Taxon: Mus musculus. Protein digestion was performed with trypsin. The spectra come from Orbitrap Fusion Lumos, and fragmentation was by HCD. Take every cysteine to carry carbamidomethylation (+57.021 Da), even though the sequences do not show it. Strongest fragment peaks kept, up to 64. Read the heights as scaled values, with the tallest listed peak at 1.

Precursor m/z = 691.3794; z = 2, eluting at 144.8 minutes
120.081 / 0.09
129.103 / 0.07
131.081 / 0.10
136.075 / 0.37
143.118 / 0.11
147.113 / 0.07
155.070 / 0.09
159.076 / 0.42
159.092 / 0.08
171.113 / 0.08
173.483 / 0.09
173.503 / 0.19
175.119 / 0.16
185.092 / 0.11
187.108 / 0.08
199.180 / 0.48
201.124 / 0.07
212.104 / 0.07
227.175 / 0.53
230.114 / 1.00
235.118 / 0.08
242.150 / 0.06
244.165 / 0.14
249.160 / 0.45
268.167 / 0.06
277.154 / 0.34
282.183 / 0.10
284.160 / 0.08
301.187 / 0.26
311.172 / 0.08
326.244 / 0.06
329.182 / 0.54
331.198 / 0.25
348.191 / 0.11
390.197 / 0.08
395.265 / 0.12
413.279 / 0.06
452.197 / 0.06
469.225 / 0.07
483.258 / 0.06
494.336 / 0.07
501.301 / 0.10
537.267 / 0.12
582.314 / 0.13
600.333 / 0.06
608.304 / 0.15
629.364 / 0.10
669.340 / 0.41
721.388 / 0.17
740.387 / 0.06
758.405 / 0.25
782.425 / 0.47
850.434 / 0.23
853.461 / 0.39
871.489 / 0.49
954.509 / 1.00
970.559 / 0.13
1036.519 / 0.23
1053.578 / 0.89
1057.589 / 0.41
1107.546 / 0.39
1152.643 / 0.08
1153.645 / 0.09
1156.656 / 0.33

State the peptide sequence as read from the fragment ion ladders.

The neutral mass of the precursor (m/z 691.3794, 2+) is 1380.744 Da.

y series (read from the C-terminus; start 19.018, water plus a proton):
y1 175.119: +156.101 = R
y3 469.225: +294.106 = possibly F + M(+15.99), or M + Y
y4 582.314: +113.089 = L/I
y5 669.340: +87.026 = S
y6 782.425: +113.085 = L/I
y7 853.461: +71.036 = A
y8 954.509: +101.048 = T
y9 1053.578: +99.069 = V
y10 1152.643: +99.065 = V
Going from the last y ion to the whole peptide (MH+): 229.11 = possibly Q + T

The b ions, taken from the N-terminus, build up from a proton (1.007):
b2 159.076: +158.069 = possibly A + S, or G + T
b3 230.114: +71.038 = A
b4 329.182: +99.068 = V
b? 600.333: +271.151 = a gap (residues unknown)

From these steps alone: [gap 158.069]AVVTALSL[gap 294.106]R. L stands for leucine or isoleucine, which have the same mass.

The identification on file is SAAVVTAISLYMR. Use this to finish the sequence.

158.069: SA, 158.069 by calculation
294.106: YM, 294.104 by calculation
Its calculated mass is 1380.744 Da, and the precursor gives 1380.744.

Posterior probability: 99%
Labelled peaks: y8 (954.509), b3 (230.114), y9 (1053.578), b4 (329.182), y6 (782.425), LY-CO internal (249.160), b2 (159.076), y5 (669.340), y7 (853.461), Imm-Y (136.075), LY internal (277.154), a4 (301.187), y1 (175.119), y4 (582.314), AV-CO internal (143.118), a2 (131.081), y10 M+1 (1153.645), y10 (1152.643), b4-H2O (311.172), AV internal (171.113), y3 (469.225), VT internal (201.124), b3-H2O (212.104), AAV internal (242.150), y3-NH3 (452.197), b7 (600.333)
Apparently also in the isolation window: LLVSVLEQGLSPK (2+, m/z 691.92): y1 (147.113), b2 (227.175), y2 (244.165), b3 (326.244), y3 (331.198), b4 (413.279), y5 (501.301), y6 (629.364), y7 (758.405), y8 (871.489), y9 (970.559), y10 (1057.589), y11 (1156.656)